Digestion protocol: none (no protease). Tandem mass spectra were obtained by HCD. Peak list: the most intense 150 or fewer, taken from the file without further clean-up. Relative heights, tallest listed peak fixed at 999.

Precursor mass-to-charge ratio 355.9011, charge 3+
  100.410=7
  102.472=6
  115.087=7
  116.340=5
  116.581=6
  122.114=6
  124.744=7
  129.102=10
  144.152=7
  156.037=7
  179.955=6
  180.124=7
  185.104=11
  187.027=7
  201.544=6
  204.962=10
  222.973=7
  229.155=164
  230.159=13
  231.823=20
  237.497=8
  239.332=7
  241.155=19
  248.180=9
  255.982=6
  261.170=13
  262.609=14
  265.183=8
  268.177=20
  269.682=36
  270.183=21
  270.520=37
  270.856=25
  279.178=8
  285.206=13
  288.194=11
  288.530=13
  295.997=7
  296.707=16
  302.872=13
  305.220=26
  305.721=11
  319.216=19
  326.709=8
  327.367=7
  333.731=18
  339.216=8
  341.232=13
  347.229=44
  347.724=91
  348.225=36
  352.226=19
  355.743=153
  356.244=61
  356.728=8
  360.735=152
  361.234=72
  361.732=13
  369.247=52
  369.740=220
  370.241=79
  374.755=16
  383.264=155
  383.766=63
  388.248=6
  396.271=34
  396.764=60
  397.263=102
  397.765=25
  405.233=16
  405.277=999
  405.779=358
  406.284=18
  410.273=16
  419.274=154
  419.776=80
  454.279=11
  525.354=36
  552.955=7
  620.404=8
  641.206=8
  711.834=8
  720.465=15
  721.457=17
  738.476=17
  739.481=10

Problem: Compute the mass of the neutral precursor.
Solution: It is 1064.681 Da, since (m/z − 1.00728) × 3 gives that value.

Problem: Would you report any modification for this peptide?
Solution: Nope.

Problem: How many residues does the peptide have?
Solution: A total of 9 residues.

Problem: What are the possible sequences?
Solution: KRPRVTVPL
ID confidence: 99%
Other candidates: n/a

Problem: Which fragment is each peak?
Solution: 229.155 [y_2]; 230.159 [y_2 iso1]; 261.170 [b_4-NH3++]; 268.177 [b_2-NH3]; 269.682 [b_4++]; 270.183 [b_4++ iso1]; 285.206 [b_2]; 319.216 [b_5++]; 360.735 [b_6-H2O++]; 361.234 [b_6-H2O++ iso1]; 361.732 [b_6-H2O++ iso2]; 369.740 [b_6++]; 370.241 [b_6++ iso1]; 410.273 [b_7-H2O++]; 419.274 [b_7++]; 419.776 [b_7++ iso1]; 454.279 [int PRVT]; 620.404 [b_5-NH3]; 720.465 [b_6-H2O]; 738.476 [b_6]; 739.481 [b_6 iso1]

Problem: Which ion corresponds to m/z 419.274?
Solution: For m/z 419.274, the assignment is b_7++: the first 7 residues (KRPRVTV), charge 2+.